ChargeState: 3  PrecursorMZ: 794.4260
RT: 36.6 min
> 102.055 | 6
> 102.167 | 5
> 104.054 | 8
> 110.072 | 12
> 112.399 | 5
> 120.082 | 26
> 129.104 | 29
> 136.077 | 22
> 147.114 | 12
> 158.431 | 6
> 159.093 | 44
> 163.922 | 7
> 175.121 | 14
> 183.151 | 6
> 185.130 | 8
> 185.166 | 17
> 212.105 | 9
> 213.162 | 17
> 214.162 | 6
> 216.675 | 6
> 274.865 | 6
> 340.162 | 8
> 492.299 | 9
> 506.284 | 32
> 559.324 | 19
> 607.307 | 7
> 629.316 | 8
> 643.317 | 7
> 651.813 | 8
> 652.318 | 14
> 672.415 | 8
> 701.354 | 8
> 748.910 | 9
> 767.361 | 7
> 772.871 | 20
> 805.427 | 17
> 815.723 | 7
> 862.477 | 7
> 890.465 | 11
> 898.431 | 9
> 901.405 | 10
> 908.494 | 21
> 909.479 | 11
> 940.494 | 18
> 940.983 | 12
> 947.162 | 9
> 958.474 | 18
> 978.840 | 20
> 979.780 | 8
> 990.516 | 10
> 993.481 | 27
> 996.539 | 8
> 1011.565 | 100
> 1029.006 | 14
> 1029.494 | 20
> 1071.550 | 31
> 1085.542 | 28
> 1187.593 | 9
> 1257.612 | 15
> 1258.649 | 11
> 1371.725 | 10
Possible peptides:
  EILHTSNLYWIPNQIALAER (90%)
Molecular formula: C109H169N29O31
Calculated mass: 2380.2539 Da
Mass error: +0.9 ppm
Intensity explained: 39%
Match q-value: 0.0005
Species: Acididesulfobacillus acetoxydans
Measured neutral mass: 2380.256 Da
Order not shown by the fragments: E1-L8, P12-Q14, A16-E19
Matched peaks: 102.06: a1, 110.07: H immonium, 136.08: Y immonium, 159.09: W immonium, 175.12: y1, 340.16: PNQ internal, 506.28: y9^2, 559.32: y5, 629.32: b10^2, 672.42: y6, 890.47: b8-H2O, 908.49: b8, 1011.57: y9, 1071.55: b9, 1257.61: b10

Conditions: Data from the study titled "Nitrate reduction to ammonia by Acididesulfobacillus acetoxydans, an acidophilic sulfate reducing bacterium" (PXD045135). This sample is of Acididesulfobacillus acetoxydans origin. Conditions of this sample: strain: DSM 29876; material: cells; medium: anoxic basal medium with glycerol and yeast extract; time: mid-exponential phase; treatment: nitrate as electron acceptor (20 mM nitrate). The digesting enzyme was trypsin. Recorded with HCD fragmentation (instrument: Orbitrap Exploris 480).